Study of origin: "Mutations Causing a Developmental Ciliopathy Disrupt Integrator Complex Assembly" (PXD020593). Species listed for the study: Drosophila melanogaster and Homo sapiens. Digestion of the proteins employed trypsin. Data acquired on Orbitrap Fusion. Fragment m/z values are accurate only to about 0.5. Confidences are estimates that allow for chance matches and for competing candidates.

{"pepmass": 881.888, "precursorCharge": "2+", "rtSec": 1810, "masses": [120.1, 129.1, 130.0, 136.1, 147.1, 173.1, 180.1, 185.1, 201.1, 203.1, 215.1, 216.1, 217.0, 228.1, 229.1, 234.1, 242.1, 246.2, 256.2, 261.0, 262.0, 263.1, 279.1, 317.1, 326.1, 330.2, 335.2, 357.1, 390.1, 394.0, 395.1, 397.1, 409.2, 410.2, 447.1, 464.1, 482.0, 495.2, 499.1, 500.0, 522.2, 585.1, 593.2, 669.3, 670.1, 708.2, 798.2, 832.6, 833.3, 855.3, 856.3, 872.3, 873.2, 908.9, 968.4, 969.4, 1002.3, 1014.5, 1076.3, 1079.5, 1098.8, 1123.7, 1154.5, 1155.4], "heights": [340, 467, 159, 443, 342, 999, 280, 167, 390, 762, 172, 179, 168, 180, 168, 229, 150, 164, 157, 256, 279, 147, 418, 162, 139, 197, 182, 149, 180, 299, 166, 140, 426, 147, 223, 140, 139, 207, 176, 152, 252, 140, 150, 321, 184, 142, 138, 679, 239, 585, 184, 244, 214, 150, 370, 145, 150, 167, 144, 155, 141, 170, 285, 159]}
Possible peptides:
1. M(ox)MDTNGELGEFLFDK	about even, 55%
2. MM(ox)DTNGELGEFLFDK	about even, 40%
Same sequence; the site is what is uncertain.
Interpreted peaks (first sequence):
129.1,y(1)-H2O
147.1,y(1)
261.0,b(2)-H2O
262.0,y(2)
279.1,b(2)
394.0,b(3)
409.2,y(3)
410.2,y(3) iso1
495.2,b(4)
522.2,y(4)
669.3,y(5)
670.1,y(5) iso1
798.2,y(6)
855.3,y(7)
856.3,y(7) iso1
968.4,y(8)
969.4,y(8) iso1
1076.3,b(10)-H2O
1079.5,y(9)-H2O
1154.5,y(10)
1155.4,y(10) iso1